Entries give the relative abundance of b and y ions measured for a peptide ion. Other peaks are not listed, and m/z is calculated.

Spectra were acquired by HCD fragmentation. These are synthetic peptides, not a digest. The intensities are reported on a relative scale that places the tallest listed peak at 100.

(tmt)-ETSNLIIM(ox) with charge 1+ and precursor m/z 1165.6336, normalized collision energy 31
279.1373: 2 "y2"
359.2128: 9 "b1"
460.2605: 8 "b2"
547.2925: 10 "b3"
661.3354: 51 "b4"
774.4195: 100 "b5"
887.5035: 100 "b6"
1000.5876: 40 "b7"

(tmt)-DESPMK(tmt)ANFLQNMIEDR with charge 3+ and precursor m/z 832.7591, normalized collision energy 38
175.1190: 100 "y1"
290.1459: 38 "y2"
345.1971: 54 "b1"
419.1885: 8 "y3"
474.2397: 46 "b2"
532.2725: 9 "y4"
561.2718: 38 "b3"
573.8151: 20 "b6++"
609.3337: 12 "b7++"
658.3245: 5 "b4"
663.3130: 9 "y5"
666.3551: 37 "b8++"
739.8893: 23 "b9++"
777.3560: 9 "y6"
789.3651: 12 "b5"
796.4313: 15 "b10++"
860.4606: 9 "b11++"
905.4146: 12 "y7"
917.4821: 16 "b12++"
968.5027: 8 "y14++"
1018.4986: 11 "y8"
1161.5791: 6 "b16++"
1165.5670: 12 "y9"
1217.6600: 5 "b7"
1279.6100: 12 "y10"
1350.6471: 16 "y11"

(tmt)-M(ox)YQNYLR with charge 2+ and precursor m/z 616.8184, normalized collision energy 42
175.1190: 100 "y1"
288.2030: 10 "y2"
377.2056: 8 "b1"
451.2664: 10 "y3"
540.2689: 6 "b2"
565.3093: 7 "y4"
668.3275: 5 "b3"
693.3679: 9 "y5"
782.3704: 12 "b4"
856.4312: 27 "y6"
945.4338: 2 "b5"

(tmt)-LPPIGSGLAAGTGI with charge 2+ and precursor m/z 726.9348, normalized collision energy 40
132.1019: 8 "y1"
189.1234: 27 "y2"
290.1711: 7 "y3"
343.2543: 78 "b1"
347.1925: 1 "y4"
418.2296: 1 "y5"
440.3070: 26 "b2"
650.4438: 38 "b4"
707.4653: 14 "b5"
794.4974: 9 "b6"
851.5188: 100 "b7"
964.6029: 16 "b8"
1035.6400: 12 "b9"
1106.6771: 3 "b10"
1163.6986: 1 "b11"

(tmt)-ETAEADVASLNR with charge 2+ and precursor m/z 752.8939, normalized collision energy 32
175.1190: 46 "y1"
359.2128: 54 "b1"
460.2605: 23 "b2"
489.2780: 8 "y4"
531.2976: 23 "b3"
560.3151: 8 "y5"
659.3835: 100 "y6"
731.3773: 23 "b5"
774.4105: 8 "y7"
845.4476: 23 "y8"
846.4042: 92 "b6"
945.4727: 15 "b7"
974.4902: 8 "y9"
1016.5098: 15 "b8"
1045.5272: 15 "y10"
1103.5417: 15 "b9"
1146.5750: 23 "y11"
1330.6688: 8 "b11"

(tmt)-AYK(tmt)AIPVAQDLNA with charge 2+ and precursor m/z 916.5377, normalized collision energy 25
204.0979: 3 "y2"
301.2073: 2 "b1"
317.1819: 2 "y3"
432.2089: 2 "y4"
560.2675: 5 "y5"
601.3891: 16 "b7++"
631.3046: 5 "y6"
636.9077: 10 "b8++"
700.9370: 29 "b9++"
758.4504: 100 "b10++"
814.9924: 84 "b11++"
821.5286: 4 "b3"
827.4258: 40 "y8"
872.0139: 72 "b12++"
892.5657: 10 "b4"
940.5098: 2 "y9"
1005.6497: 60 "b5"
1201.7709: 9 "b7"
1272.8080: 7 "b8"
1400.8666: 3 "b9"
1531.8682: 1 "y12"

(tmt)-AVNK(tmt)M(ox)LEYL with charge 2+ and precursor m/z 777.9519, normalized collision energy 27
295.1652: 4 "y2"
301.2073: 12 "b1"
400.2757: 11 "b2"
436.2919: 5 "b4++"
509.8096: 10 "b5++"
514.3187: 4 "b3"
566.3516: 20 "b6++"
630.8729: 100 "b7++"
712.4046: 84 "b8++"
871.5765: 3 "b4"
1041.5852: 2 "y6"
1155.6282: 5 "y7"
1254.6965: 5 "y8"

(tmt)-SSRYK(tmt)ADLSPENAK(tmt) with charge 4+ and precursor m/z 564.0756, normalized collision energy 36
280.6713: 2 "b3++"
281.1815: 1 "y3++"
376.2757: 34 "y1"
384.5694: 1 "b6+++"
394.2292: 16 "y5++"
422.9117: 100 "b7+++"
437.7452: 2 "y6++"
447.3128: 29 "y2"
460.6064: 5 "b8+++"
489.6171: 23 "b9+++"
521.9680: 7 "b10+++"
561.3558: 47 "y3"
564.9822: 48 "b11+++"
565.3223: 51 "y11+++"
602.9965: 24 "b12+++"
617.3561: 2 "y12+++"
626.6755: 6 "b13+++"
633.8640: 23 "b7++"
690.3984: 20 "y4"
733.9220: 23 "b9++"
787.4511: 11 "y5"
846.9697: 7 "b11++"
847.4799: 6 "y11++"
874.4832: 1 "y6"
903.9911: 2 "b12++"
987.5672: 7 "y7"

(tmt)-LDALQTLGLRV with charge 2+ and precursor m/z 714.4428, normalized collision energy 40
118.0863: 2 "y1"
274.1874: 6 "y2"
343.2543: 29 "b1"
444.2929: 12 "y4"
458.2812: 100 "b2"
529.3184: 52 "b3"
557.3770: 8 "y5"
642.4024: 62 "b4"
655.9033: 19 "b10++"
658.4246: 10 "y6"
770.4610: 42 "b5"
786.4832: 12 "y7"
871.5087: 54 "b6"
899.5673: 10 "y8"
970.6044: 54 "y9"
984.5927: 6 "b7"
1041.6141: 19 "b8"
1085.6313: 23 "y10"
1154.6982: 10 "b9"

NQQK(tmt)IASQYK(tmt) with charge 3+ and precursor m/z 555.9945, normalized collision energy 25
243.1088: 20 "b2"
334.2025: 4 "y3++"
364.7163: 59 "b4++"
371.1674: 6 "b3"
376.2757: 33 "y1"
377.7185: 4 "y4++"
413.2370: 6 "y5++"
421.2583: 47 "b5++"
456.7769: 33 "b6++"
500.2929: 10 "b7++"
539.3391: 41 "y2"
564.3221: 8 "b8++"
645.8538: 6 "b9++"
648.4080: 25 "y7++"
667.3976: 29 "y3"
712.4373: 37 "y8++"
728.4252: 4 "b4"
754.4297: 100 "y4"
825.4668: 61 "y5"
841.5093: 4 "b5"
912.5464: 2 "b6"
938.5508: 14 "y6"

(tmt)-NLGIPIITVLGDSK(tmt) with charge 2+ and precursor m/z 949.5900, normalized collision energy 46
344.2131: 57 "b1"
376.2757: 8 "y1"
457.2972: 34 "b2"
463.3078: 30 "y2"
514.3187: 100 "b3"
578.3347: 4 "y3"
627.4027: 25 "b4"
635.3562: 9 "y4"
724.4555: 2 "b5"
748.4402: 7 "y5"
837.5396: 3 "b6"
847.5087: 2 "y6"
948.5563: 3 "y7"
1061.6404: 1 "y8"

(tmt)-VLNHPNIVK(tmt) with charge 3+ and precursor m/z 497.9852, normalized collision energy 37
329.2386: 22 "b1"
347.2159: 12 "b4++"
376.2757: 68 "y1"
395.7423: 1 "b5++"
400.2656: 8 "y5++"
442.3227: 28 "b2"
452.7637: 16 "b6++"
475.3441: 75 "y2"
509.3058: 3 "b7++"
556.3656: 100 "b3"
588.4282: 34 "y3"
693.4245: 36 "b4"
702.4711: 30 "y4"
799.5239: 18 "y5"

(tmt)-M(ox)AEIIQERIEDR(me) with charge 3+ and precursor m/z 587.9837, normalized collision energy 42
189.1346: 100 "y1"
304.1616: 42 "y2"
351.6983: 16 "y5++"
377.2056: 3 "b1"
416.2196: 4 "y6++"
433.2041: 13 "y3"
448.2427: 4 "b2"
480.2489: 2 "y7++"
536.7909: 5 "y8++"
546.2882: 15 "y4"
577.2853: 13 "b3"
593.3329: 18 "y9++"
657.8542: 7 "y10++"
690.3694: 9 "b4"
693.3728: 40 "y11++"
702.3893: 1 "y5"
803.4534: 2 "b5"

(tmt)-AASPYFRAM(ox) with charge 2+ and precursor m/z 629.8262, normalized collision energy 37
166.0532: 14 "y1"
237.0903: 9 "y2"
301.2073: 37 "b1"
372.2444: 34 "b2"
459.2765: 83 "b3"
511.7847: 55 "b7++"
540.2599: 1 "y4"
719.3926: 100 "b5"
800.3760: 5 "y6"
866.4610: 39 "b6"
887.4080: 5 "y7"
958.4451: 6 "y8"